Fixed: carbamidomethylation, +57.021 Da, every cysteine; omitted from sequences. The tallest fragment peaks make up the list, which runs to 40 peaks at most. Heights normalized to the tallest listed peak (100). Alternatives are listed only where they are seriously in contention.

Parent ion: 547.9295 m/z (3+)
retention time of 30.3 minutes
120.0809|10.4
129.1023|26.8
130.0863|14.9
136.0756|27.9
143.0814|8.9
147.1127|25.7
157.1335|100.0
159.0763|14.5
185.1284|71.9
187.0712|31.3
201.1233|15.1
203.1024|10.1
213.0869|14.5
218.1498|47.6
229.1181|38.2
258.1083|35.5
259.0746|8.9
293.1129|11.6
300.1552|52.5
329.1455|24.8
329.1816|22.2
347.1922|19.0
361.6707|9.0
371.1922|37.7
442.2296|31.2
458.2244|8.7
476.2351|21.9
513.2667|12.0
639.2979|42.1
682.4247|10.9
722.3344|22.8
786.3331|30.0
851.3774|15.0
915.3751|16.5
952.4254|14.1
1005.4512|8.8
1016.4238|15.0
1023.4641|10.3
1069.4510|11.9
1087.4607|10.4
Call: LAIDAAATEM(+15.99)YEEAK
P(correct): 99%
Modifications: oxidation on M10
Elemental formula: C70H112N16O27S
Calculated monoisotopic mass: 1640.7604 Da
Precursor error: +3.8 ppm
Bonds covered: 10 of 14
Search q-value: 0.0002
Protein match: Enolase (eno, L7VLP4)
Neutral mass: 1640.767 Da
Identified fragments:
| m/z | ion |
|---|---|
| 129.10 | y1-H2O |
| 130.09 | y1-NH3 |
| 136.08 | Y immonium |
| 143.08 | internal AA |
| 147.11 | y1 |
| 157.13 | a2 |
| 159.08 | internal DA-CO |
| 185.13 | b2 |
| 187.07 | internal DA |
| 201.12 | y2-NH3 |
| 218.15 | y2 |
| 229.12 | internal ID |
| 258.11 | internal DAA |
| 293.11 | internal YE |
| 300.16 | internal AID |
| 329.15 | internal DAAA |
| 329.18 | y3-H2O |
| 347.19 | y3 |
| 371.19 | internal AIDA |
| 458.22 | y4-H2O |
| 476.24 | y4 |
| 639.30 | y5 |
| 722.33 | y6-CH4SO |
| 786.33 | y6 |
| 851.38 | y7-CH4SO |
| 915.38 | y7 |
| 952.43 | y8-CH4SO |
| 1016.42 | y8 |
| 1023.46 | y9-CH4SO |
| 1069.45 | y9-H2O |
| 1087.46 | y9 |

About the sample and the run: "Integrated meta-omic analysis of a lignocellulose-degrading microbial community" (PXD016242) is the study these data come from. Conditions of this sample: organism: SEM1b microbial consortium (Ruminiclostridium thermocellum, Coprothermobacter proteolyticus, Methanothermobacter thermautotrophicus and others); material: cells from culture; medium: spruce cellulose medium; time: 23 h. Protease for the digest: trypsin. How were the spectra acquired? On Q Exactive, using HCD.